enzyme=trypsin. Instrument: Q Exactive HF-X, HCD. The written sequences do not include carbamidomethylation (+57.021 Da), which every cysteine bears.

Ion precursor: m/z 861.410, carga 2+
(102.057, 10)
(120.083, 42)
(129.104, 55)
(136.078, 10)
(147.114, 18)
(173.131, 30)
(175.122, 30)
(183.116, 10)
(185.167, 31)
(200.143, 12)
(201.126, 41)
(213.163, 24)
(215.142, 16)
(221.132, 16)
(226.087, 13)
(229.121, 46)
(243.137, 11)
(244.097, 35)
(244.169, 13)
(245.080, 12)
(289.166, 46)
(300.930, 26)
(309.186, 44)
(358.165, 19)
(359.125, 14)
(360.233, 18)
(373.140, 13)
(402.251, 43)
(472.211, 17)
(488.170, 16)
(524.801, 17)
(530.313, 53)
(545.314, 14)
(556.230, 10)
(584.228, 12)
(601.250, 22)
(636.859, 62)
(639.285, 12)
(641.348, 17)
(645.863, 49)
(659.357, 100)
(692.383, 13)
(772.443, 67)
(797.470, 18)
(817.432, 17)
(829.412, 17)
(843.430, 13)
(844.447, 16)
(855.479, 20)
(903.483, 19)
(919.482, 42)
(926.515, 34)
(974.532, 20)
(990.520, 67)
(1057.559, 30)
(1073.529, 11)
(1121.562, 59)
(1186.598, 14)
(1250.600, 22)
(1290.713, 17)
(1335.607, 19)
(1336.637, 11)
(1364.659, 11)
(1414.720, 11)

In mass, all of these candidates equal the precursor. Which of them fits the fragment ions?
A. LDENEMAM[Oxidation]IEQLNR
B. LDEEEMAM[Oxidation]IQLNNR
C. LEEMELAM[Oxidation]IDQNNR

(A)
The b and y ion matches total 14 for A, 4 for B and 3 for C.

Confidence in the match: highly likely
Explained peaks:
175.122	y1
289.166	y2
402.251	y3
530.313	y4
659.357	y5
772.443	y6
919.482	y7
990.520	y8
1121.562	y9
1250.600	y10
1364.659	y11
229.121	b2
358.165	b3
472.211	b4
601.250	b5
641.348	y5-H2O
855.479	y7-CH4SO
926.515	y8-CH4SO
1057.559	y9-CH4SO
584.228	b5-NH3
201.126	a2
829.412	prec-CH4SO^2
215.142	int(IE-CO)
226.087	int(EN-H2O)
243.137	int(IE)
244.097	int(EN)
245.080	int(DE)
359.125	int(DEN)
373.140	int(ENE)
488.170	int(DENE)
102.057	imm. E